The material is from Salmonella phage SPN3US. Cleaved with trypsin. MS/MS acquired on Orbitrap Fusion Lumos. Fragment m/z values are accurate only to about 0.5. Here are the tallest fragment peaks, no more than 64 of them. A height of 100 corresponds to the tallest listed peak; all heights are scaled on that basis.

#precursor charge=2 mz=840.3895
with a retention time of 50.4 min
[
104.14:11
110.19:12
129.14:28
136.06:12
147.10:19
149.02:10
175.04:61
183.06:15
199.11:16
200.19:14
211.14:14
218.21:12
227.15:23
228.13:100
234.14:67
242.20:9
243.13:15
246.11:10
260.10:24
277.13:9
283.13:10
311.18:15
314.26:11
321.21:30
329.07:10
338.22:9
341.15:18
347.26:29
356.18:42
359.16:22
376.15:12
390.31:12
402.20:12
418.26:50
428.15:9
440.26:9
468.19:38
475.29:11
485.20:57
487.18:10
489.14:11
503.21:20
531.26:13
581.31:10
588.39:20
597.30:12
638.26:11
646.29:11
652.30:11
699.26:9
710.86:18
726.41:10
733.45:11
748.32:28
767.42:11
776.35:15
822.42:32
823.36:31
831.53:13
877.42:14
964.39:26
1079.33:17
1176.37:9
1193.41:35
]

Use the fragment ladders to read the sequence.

With a charge of 2+, the precursor at m/z 840.3895 amounts to 1678.764 Da as a neutral molecule.

Stepping through the y ions from the C-terminus, beginning from water plus a proton (19.018):
y1 147.10: +128.08 = K/Q
y2 234.14: +87.04 = S
y3 347.26: +113.12 = L/I
y4 418.26: +71.00 = A
y5 531.26: +113.00 = L/I
y6 588.39: +57.13 = G
y7 748.32: +159.93 = C(+57.02)
y8 877.42: +129.10 = E
y9 964.39: +86.97 = S
y11 1193.41: +229.02 = a mass that would fit D + N, or K/Q + T
Gap from the last y ion to MH+: 486.36 = a gap, not read here

b series, reading in from the N-terminus, initial value a proton (1.007):
b2 228.13: +227.12 = a mass that would fit A + R, or K/Q + V, or L/I + N
b3 359.16: +131.03 = M
b4 487.18: +128.02 = K/Q

These singly charged ions give only part of the sequence: <227.12>M(K/Q)<229.02>SEC[Carbamidomethyl]GLALS(K/Q). Any L could be I.

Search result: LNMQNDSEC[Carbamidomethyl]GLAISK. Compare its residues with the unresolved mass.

227.12 = LN (calculated 227.127)
229.02 = ND (calculated 229.070)
Total: 1678.765 Da calculated, 1678.764 Da from the precursor.

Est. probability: 99%
Fragment matches: M immonium = 104.14, y1-H2O = 129.14, y1 = 147.10, b2-NH3 = 211.14, b2 = 228.13, y2 = 234.14, b3-H2O = 341.15, y3 = 347.26, b3 = 359.16, y4 = 418.26, b4 = 487.18, y5 = 531.26, y6 = 588.39, y11 2+ = 597.30, b6-NH3 = 699.26, y7 = 748.32, parent-H2O 2+ = 831.53, y8 = 877.42, y9 = 964.39, y11 = 1193.41